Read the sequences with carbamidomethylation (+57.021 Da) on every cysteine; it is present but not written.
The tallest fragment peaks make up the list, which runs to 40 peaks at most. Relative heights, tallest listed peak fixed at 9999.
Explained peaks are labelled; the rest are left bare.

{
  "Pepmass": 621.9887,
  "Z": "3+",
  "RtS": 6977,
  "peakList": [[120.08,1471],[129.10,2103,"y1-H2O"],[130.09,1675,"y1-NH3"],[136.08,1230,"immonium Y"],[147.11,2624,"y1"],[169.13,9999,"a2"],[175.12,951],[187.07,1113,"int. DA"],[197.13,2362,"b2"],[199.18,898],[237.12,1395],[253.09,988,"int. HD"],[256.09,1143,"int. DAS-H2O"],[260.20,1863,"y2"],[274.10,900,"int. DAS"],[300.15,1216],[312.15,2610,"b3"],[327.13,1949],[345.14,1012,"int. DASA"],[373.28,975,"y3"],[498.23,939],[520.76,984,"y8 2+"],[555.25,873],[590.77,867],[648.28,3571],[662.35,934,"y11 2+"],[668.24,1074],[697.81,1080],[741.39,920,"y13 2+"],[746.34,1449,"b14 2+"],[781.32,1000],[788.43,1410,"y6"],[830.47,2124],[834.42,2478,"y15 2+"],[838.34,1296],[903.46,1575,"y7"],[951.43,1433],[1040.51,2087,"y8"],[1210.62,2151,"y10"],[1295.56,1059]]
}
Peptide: PVDASALGLHDYHDIIK, 99%
PTMs: none | Matched intensity: 66% | Protein: Bromodomain-containing protein 2 (BRD2, P25440) | Residues: 375-391 | Protein's organism: Homo sapiens | Observed mass: 1862.944 Da | Order taken from the database: P1-V2, S5-A6, G8-L9, Y12-D14

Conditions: The sample originates from Homo sapiens. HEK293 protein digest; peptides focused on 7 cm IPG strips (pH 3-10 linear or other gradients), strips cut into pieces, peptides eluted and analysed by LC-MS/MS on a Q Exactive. Peptides were produced with trypsin as the protease. MS2 fragmentation method: HCD.